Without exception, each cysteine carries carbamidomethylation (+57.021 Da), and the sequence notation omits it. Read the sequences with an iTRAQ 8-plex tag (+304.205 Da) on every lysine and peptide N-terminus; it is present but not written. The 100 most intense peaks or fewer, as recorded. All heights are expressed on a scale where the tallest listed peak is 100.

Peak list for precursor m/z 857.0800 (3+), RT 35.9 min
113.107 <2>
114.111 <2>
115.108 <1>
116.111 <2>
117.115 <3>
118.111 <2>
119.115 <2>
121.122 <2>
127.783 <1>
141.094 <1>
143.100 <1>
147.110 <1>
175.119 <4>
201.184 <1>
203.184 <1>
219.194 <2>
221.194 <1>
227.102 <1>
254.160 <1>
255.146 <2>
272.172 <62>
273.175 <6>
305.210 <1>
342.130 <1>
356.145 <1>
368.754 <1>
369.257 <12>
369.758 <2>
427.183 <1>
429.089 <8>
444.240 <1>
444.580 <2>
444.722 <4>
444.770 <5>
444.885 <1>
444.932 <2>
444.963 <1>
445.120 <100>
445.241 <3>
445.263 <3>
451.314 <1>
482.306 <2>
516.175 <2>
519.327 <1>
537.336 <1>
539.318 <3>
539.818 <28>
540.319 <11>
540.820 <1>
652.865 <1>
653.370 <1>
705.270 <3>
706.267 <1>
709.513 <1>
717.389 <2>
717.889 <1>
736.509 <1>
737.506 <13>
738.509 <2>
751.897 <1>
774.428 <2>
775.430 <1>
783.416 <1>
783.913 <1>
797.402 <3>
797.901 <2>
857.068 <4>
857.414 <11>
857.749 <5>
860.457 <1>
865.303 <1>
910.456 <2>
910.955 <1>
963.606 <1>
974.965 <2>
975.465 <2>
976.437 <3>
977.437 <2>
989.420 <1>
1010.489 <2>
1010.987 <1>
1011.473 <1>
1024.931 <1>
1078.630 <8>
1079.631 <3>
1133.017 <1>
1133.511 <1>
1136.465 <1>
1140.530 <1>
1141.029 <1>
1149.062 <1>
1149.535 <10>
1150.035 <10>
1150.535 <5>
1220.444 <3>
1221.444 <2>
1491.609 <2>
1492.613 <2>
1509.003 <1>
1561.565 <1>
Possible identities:
#1 KPEDPEECPEEAYDPR	99%
PTMs: only the fixed ones
Calculated mass: 2568.2264 Da
Stretches of unproven order: P2-E3, P5-E6, P9-E10, Y13-D14
Ion assignments: 113.107 = reporter ion; 114.111 = reporter ion; 115.108 = reporter ion; 116.111 = reporter ion; 117.115 = reporter ion; 118.111 = reporter ion; 119.115 = reporter ion; 121.122 = reporter ion; 175.119 = y1; 227.102 = int. PE; 254.160 = y2-H2O; 255.146 = y2-NH3; 272.172 = y2; 273.175 = y2 isotope; 305.210 = intact tag; 342.130 = int. PED; 356.145 = int. PEE; 369.257 = b1 2+; 369.758 = b1 2+ isotope; 427.183 = int. PEEA; 482.306 = b3 2+; 516.175 = int. PEEC; 539.818 = b4 2+; 540.319 = b4 2+ isotope; 540.820 = b4 2+ 2nd isotope; 652.865 = b6 2+; 653.370 = b6 2+ isotope; 705.270 = int. PEEAYD; 706.267 = int. PEEAYD isotope; 709.513 = a1; 717.389 = b7 2+; 717.889 = b7 2+ isotope; 737.506 = b1; 738.509 = b1 isotope; 797.402 = b8 2+; 797.901 = b8 2+ isotope; 857.068 = p 3+; 857.414 = p 3+ isotope; 857.749 = p 3+ 2nd isotope; 910.456 = b10 2+; 910.955 = b10 2+ isotope; 963.606 = b3; 974.965 = b11 2+; 975.465 = b11 2+ isotope; 976.437 = y8; 977.437 = y8 isotope; 1010.489 = b12 2+; 1010.987 = b12 2+ isotope; 1011.473 = b12 2+ 2nd isotope; 1078.630 = b4; 1079.631 = b4 isotope; 1136.465 = y9; 1140.530 = b14-H2O 2+; 1141.029 = b14-H2O 2+ isotope; 1149.535 = b14 2+; 1150.035 = b14 2+ isotope; 1150.535 = b14 2+ 2nd isotope; 1491.609 = y12; 1492.613 = y12 isotope

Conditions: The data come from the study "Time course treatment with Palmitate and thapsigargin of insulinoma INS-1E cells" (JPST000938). Sample origin: Rattus rattus. The sample: material: INS-1E insulinoma cells; strain: INS-1E. Protease used: trypsin. Acquired on LTQ Orbitrap Velos with HCD.